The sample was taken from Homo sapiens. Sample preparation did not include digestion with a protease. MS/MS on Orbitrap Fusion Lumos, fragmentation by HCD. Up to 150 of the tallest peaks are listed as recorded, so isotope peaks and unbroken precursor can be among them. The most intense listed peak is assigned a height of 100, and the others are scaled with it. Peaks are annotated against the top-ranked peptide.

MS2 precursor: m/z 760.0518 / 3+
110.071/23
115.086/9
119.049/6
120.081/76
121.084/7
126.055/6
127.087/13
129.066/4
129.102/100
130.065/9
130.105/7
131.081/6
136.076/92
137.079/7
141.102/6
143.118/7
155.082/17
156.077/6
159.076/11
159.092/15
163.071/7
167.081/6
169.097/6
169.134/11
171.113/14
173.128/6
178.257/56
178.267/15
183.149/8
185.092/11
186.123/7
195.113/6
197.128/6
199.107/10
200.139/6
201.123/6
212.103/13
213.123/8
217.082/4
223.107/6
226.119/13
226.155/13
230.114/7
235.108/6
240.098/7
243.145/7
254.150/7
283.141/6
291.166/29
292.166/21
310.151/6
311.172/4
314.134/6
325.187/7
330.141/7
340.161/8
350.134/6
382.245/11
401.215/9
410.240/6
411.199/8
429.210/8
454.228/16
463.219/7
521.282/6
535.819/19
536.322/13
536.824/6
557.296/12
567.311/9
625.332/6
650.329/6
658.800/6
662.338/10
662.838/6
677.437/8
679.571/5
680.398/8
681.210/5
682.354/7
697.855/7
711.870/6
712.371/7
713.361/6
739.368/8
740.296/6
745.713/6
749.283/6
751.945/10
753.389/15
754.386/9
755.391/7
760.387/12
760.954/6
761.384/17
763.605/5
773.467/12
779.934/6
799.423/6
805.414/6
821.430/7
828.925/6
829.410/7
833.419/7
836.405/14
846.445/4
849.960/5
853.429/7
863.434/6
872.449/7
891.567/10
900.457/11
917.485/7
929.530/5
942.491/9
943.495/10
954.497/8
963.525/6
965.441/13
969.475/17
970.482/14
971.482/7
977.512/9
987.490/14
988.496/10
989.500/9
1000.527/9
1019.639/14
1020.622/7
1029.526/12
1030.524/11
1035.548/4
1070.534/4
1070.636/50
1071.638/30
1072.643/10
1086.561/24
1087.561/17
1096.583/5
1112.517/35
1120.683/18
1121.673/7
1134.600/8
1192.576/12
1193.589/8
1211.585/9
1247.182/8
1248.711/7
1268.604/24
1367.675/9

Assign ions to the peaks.
136.076: Y immonium, 120.081: F immonium, 291.166: y(3), 1086.561: b(11), 969.475: b(10)-H2O, 1087.561: b(11) M+1, 454.228: y(4), 753.389: b(8), 970.482: b(10)-H2O M+1, 987.490: b(10), 226.119: b(2)-NH3, 1029.526: y(9), 1192.576: y(10), 900.457: b(9), 1030.524: y(9) M+1, 988.496: b(10) M+1, 943.495: y(8) M+1, 989.500: b(10) M+2, 567.311: y(5), 754.386: b(8) M+1, 942.491: y(8), 1193.589: y(10) M+1, 680.398: y(6), 971.482: b(10)-H2O M+2, 137.079: Y immonium M+1, 243.145: b(2), 682.354: b(7), 163.071: y(2), 254.150: int(GPV), 121.084: F immonium M+1, 755.391: b(8) M+2, 463.219: int(SDFL), 283.141: b(3)-NH3, 625.332: b(6), 350.134: int(SDF)

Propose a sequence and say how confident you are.
* KNGPVEGAFSVYSDFLLYKSG | 0.99

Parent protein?
Cathepsin B (CTSB, P07858), residues 245 to 265.

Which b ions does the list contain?
b2, b6, b7, b8, b9, b10 and b11.

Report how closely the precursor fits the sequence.
Theoretical m/z = 760.0512, thus error = +0.8 ppm.